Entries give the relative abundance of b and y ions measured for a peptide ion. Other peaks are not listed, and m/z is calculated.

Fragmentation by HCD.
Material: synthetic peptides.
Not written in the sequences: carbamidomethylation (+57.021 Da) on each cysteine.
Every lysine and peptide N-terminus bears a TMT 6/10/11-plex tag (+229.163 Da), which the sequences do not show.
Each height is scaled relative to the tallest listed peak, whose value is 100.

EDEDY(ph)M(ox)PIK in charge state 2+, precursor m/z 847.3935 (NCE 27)
359.213|27 (b1)
376.276|100 (y1)
474.240|50 (b2)
586.413|41 (y3)
603.282|16 (b3)
718.309|63 (b4)
733.448|6 (y4)
961.339|12 (b5)
976.478|29 (y5)
1091.505|8 (y6)
1108.374|20 (b6)
1220.547|11 (y7)
1318.511|29 (b8)
1335.574|10 (y8)

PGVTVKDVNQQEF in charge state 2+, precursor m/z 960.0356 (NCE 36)
166.086|8 (y1)
327.223|1 (b1)
384.244|26 (b2)
423.187|2 (y3)
483.313|31 (b3)
520.847|15 (b6++)
578.361|100 (b7++)
584.361|25 (b4)
627.895|13 (b8++)
683.429|15 (b5)
684.916|32 (b9++)
748.945|34 (b10++)
812.975|30 (b11++)
877.496|17 (b12++)
1040.687|3 (b6)
1155.714|10 (b7)
1236.642|8 (y8)
1254.782|3 (b8)
1335.711|3 (y9)
1368.825|4 (b9)
1436.758|4 (y10)
1496.884|1 (b10)
1535.827|2 (y11)
1592.848|1 (y12)

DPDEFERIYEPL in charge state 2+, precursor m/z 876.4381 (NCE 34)
132.102|4 (y1)
229.155|37 (y2)
345.197|100 (b1)
442.250|1 (b2)
557.277|28 (b3)
559.769|19 (b7++)
616.311|4 (b8++)
686.319|14 (b4)
697.843|9 (b9++)
762.364|45 (b10++)
790.446|8 (y6)
810.891|4 (b11++)
833.388|9 (b5)
919.488|2 (y7)
962.430|6 (b6)
1066.557|5 (y8)
1195.599|16 (y9)
1310.626|2 (y10)
1407.679|48 (y11)
1523.722|3 (b10)

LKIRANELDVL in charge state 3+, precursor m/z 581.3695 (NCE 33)
132.102|16 (y1)
231.170|8 (y2)
642.414|8 (b7++)
698.956|6 (b8++)
756.469|100 (b9++)
806.003|18 (b10++)

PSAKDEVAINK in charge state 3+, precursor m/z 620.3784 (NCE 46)
376.276|64 (y1)
414.255|32 (b2)
479.292|97 (b5++)
485.292|20 (b3)
490.319|87 (y2)
543.813|100 (b6++)
593.348|42 (b7++)
603.403|41 (y3)
628.866|36 (b8++)
674.440|51 (y4)
685.408|18 (b9++)
723.440|5 (y9++)
773.508|18 (y5)
902.551|25 (y6)
957.577|26 (b5)
1017.578|17 (y7)
1086.620|23 (b6)
1185.688|11 (b7)
1256.725|7 (b8)

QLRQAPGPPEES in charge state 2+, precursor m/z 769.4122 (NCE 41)
106.050|7 (y1)
235.092|4 (y2)
358.229|51 (b1)
364.135|3 (y3)
461.188|33 (y4)
462.285|23 (b6++)
471.313|23 (b2)
490.796|99 (b7++)
539.322|73 (b8++)
558.241|100 (y5)
587.848|21 (b9++)
615.262|8 (y6)
627.414|30 (b3)
652.370|40 (b10++)
712.315|35 (y7)
716.891|18 (b11++)
755.473|18 (b4)
783.352|5 (y8)
826.510|32 (b5)
923.562|7 (b6)
980.584|50 (b7)
1067.512|4 (y10)
1180.596|7 (y11)

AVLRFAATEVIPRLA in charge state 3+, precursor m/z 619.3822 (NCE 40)
203.139|4 (y2)
301.207|11 (b1)
335.234|21 (b4++)
359.240|4 (y3)
400.276|30 (b2)
444.287|5 (b6++)
456.293|41 (y4)
479.805|5 (b7++)
513.360|17 (b3)
530.329|6 (b8++)
569.377|15 (y5)
594.851|100 (b9++)
644.385|68 (b10++)
668.445|31 (y6)
669.461|13 (b4)
700.927|30 (b11++)
728.935|3 (y13++)
778.470|7 (y14++)
797.488|19 (y7)
827.504|2 (b13++)
898.536|24 (y8)
969.573|17 (y9)
1040.610|12 (y10)
1187.678|12 (y11)
1188.694|21 (b9)
1287.762|7 (b10)
1400.846|2 (b11)

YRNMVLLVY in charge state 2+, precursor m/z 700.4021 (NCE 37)
182.081|15 (y1)
281.150|11 (y2)
397.713|13 (b4++)
447.247|42 (b5++)
503.789|100 (b6++)
504.289|32 (y8++)
560.331|86 (b7++)
609.865|25 (b8++)
794.418|5 (b4)
893.486|27 (b5)
1006.571|61 (b6)
1007.571|19 (y8)
1119.655|34 (b7)
1218.723|3 (b8)

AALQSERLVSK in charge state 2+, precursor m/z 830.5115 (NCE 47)
301.207|74 (b1)
372.244|100 (b2)
376.276|24 (y1)
463.308|30 (y2)
485.328|49 (b3)
493.285|5 (b7++)
562.376|16 (y3)
613.387|43 (b4)
675.460|10 (y4)
700.419|13 (b5)
829.462|15 (b6)
831.561|5 (y5)
985.563|8 (b7)
1359.816|4 (y10)

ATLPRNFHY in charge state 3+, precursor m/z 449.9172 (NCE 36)
182.081|31 (y1)
301.207|28 (b1)
319.140|14 (y2)
384.750|83 (b5++)
402.255|82 (b2)
441.772|100 (b6++)
515.339|68 (b3)
583.835|9 (b8++)
833.405|11 (y6)
882.536|5 (b6)
1029.604|6 (b7)